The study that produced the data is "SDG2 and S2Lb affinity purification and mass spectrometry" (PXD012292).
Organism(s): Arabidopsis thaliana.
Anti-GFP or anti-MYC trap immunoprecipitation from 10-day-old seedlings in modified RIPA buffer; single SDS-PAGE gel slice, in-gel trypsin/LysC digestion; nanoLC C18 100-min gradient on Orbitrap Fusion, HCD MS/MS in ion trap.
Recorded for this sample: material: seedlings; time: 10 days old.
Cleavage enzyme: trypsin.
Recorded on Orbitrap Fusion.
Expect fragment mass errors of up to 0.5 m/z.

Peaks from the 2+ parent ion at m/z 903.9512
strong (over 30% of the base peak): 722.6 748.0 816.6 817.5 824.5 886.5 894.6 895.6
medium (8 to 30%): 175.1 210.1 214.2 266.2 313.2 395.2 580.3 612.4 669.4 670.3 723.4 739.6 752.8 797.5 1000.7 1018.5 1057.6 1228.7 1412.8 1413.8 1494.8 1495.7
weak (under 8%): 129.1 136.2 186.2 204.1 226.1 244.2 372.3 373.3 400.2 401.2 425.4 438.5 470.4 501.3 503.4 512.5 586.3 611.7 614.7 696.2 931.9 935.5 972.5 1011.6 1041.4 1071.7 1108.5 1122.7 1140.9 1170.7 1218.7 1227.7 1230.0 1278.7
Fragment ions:
175.1	y1
425.4	y3
512.5	y4
886.5	y7
1000.7	y8
1057.6	y9
1170.7	y10
1227.7	y11
1412.8	y13
129.1	b2
266.2	b3
395.2	b4
580.3	b6
669.4	y12-H2O^2
1018.5	b11-NH3
1278.7	b13-NH3
894.6	p-H2O^2
1413.8	y13+i
Proposed peptides:
1. GAHEGQGLGNNFLSHIR [confident, 99%]
PTMs: none
Precursor error: -2.4 ppm
Intensity explained: 24%
Cleavages seen: 11 of 16
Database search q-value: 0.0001
Source protein: Obg-like ATPase 1 (YchF1, Q9SA73)
Neutral mass: 1805.888 Da